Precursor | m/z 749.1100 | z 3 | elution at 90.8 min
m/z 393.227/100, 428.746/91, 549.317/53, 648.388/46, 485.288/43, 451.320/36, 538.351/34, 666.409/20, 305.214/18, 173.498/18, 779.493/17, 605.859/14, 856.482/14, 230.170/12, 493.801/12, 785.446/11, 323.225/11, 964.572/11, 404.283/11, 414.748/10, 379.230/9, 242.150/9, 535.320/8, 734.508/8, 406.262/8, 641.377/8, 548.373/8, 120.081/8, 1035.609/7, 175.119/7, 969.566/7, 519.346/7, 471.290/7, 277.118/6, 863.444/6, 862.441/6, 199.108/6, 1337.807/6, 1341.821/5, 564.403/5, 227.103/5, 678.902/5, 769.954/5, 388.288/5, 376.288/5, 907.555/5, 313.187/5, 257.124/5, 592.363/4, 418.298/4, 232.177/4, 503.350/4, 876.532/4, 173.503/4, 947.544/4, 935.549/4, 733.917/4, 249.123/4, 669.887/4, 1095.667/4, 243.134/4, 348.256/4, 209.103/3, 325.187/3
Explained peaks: 451.320 = y1 +K[TMTpro], 538.351 = y2 +S, 666.409 = y3 +Q, 779.493 = y4 +L, 907.555 = y5 +Q, 964.572 = y6 +G, 1035.609 = y7 +A, 406.262 = b1 +[TMTpro]-T, 519.346 = b2 +L, 648.388 = b3 +E, 785.446 = b4 +H, 393.227 = b4(2+), 856.482 = b5 +A, 428.746 = b5(2+), 969.566 = b6 +L, 485.288 = b6(2+), 549.317 = b7(2+) +Q, 605.859 = b8(2+) +L, 641.377 = b9(2+) +A, 669.887 = b10(2+) +G, 733.917 = b11(2+) +Q, 947.544 = y6-NH3, 209.103 = HA internal, 242.150 = LQ internal, 243.134 = LE internal, 257.124 = AGQ internal, 313.187 = ALQ internal, 305.214 = whole tag
Match: [TMTpro]-TLEHALQLAGQLQSK[TMTpro]
ID confidence: near certain
Not ruled out: none in contention
Elemental formula: C87[13C]14H171N23[15N]4O29
Monoisotopic mass: 2244.3087 Da
Matched intensity: 71%
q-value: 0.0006
Observed mass: 2244.308 Da
Residues whose order the peaks leave open: none

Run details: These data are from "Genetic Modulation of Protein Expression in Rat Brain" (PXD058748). Sample from Rattus norvegicus. Sample conditions: material: whole brain. The proteins underwent trypsin digestion. Fragmentation was carried out by HCD, with Orbitrap Fusion as the instrument.